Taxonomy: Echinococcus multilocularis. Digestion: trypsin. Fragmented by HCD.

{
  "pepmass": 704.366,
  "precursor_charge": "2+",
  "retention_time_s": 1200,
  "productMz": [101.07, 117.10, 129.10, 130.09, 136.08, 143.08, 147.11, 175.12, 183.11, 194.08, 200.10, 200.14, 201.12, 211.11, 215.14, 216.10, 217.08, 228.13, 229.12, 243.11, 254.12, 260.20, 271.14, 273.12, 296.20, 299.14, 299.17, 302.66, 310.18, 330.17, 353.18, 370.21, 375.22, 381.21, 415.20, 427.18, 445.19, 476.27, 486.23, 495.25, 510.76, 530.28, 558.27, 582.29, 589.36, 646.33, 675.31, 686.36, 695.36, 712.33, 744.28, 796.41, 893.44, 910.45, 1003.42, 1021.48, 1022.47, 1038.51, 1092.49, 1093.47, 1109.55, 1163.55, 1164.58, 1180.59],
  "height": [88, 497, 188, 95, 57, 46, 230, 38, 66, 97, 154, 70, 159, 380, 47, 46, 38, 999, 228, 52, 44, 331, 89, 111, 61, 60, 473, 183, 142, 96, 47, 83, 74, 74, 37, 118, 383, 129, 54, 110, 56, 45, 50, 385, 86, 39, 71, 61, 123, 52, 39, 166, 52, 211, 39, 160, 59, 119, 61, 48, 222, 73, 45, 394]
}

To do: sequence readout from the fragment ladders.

Precursor m/z = 704.366, charge = 2+, neutral mass = 1406.717 Da.

y ladder, starting at 19.018 for water plus a proton, read from the C-terminus:
y1 147.11: +128.09 = K
y2 310.18: +163.07 = Y
y3 381.21: +71.03 = A
y4 495.25: +114.04 = N
y5 582.29: +87.04 = S
y6 695.36: +113.07 = L/I
y7 796.41: +101.05 = T
y8 910.45: +114.04 = N
y9 1038.51: +128.06 = Q
y10 1109.55: +71.04 = A
y11 1180.59: +71.04 = A
Between the last y ion and the whole peptide (MH+): 227.13 = perhaps A + R, or L/I + N, or Q + V (order unknown)

Here is the b series, read from the N-terminus and starting from a proton (1.007):
b2 228.13: +227.12 = perhaps A + R, or L/I + N, or Q + V (order unknown)
b3 299.17: +71.04 = A
b4 370.21: +71.04 = A

Sequence with mass gaps: [gap 227.12]AAQNTLSNAYK. L = Leu or Ile.

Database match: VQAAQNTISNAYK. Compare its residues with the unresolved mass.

- VQ: calculated 227.127, observed 227.12
Peptide mass: 1406.715 Da (calculated).

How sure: 99%
Fragment assignments: 147.11: y1+; 310.18: y2+; 381.21: y3+; 495.25: y4+; 582.29: y5+; 695.36: y6+; 796.41: y7+; 910.45: y8+; 1038.51: y9+; 1109.55: y10+; 1180.59: y11+; 228.13: b2+; 299.17: b3+; 370.21: b4+; 129.10: y1-H2O+; 130.09: y1-NH3+; 893.44: y8-NH3+; 1021.48: y9-NH3+; 510.76: y9-H2O++; 1163.55: y11-NH3+; 646.33: y12-NH3++; 211.11: b2-NH3+; 353.18: b4-NH3+; 200.14: a2+; 143.08: int(AA); 183.11: int(IS-H2O); 200.10: int(QA); 201.12: int(IS); 215.14: int(TI); 216.10: int(NT); 243.11: int(QN); 271.14: int(QAA); 273.12: int(SNA); 101.07: imm Q; 136.08: imm Y